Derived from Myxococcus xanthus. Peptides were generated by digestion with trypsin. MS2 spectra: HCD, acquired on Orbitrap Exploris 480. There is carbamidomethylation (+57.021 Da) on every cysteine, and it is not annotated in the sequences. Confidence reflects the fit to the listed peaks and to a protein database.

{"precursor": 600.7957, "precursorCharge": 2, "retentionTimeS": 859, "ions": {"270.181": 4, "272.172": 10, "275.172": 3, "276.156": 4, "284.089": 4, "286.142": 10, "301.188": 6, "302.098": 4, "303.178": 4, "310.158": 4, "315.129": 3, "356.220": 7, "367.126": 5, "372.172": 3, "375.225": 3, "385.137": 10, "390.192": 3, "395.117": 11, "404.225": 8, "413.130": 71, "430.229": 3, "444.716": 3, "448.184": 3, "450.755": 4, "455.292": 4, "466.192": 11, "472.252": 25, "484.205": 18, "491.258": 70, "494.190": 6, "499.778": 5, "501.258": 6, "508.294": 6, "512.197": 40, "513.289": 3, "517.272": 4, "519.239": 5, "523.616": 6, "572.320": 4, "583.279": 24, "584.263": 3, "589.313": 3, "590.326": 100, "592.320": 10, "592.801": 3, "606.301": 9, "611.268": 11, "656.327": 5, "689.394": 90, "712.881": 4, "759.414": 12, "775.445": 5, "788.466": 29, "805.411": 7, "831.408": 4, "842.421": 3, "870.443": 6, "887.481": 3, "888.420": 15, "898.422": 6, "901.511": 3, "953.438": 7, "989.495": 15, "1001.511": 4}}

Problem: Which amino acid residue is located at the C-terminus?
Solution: It is arginine (R).

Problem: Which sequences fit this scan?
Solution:
1) [Gln->pyro-Glu]-QDGEVVVSTQR (very strong)

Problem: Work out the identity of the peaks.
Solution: 284.089 b3+ | 286.142 int. GEV | 302.098 int. DGE | 303.178 y2+ | 385.137 a4+ | 395.117 b4-H2O+ | 404.225 y3+ | 413.130 b4+ | 484.205 a5+ | 491.258 y4+ | 494.190 b5-H2O+ | 512.197 b5+ | 572.320 y5-H2O+ | 590.326 y5+ | 611.268 b6+ | 689.394 y6+ | 788.466 y7+ | 898.422 b9+